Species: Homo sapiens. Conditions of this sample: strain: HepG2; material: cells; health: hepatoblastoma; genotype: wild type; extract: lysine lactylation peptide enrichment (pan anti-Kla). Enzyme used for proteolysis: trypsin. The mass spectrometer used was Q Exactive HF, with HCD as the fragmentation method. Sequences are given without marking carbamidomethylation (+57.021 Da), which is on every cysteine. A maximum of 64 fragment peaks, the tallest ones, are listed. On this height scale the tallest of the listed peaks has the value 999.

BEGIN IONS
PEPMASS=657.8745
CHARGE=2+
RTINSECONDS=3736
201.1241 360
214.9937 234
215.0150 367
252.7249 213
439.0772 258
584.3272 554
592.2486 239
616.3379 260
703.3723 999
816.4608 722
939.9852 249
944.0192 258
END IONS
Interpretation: TVANLLSGK[Lactyl]SPR
Confidence in the match: 0.35
Fragment ions:
- y(5), 616.3379
- y(6), 703.3723
- y(7), 816.4608
- b(2), 201.1241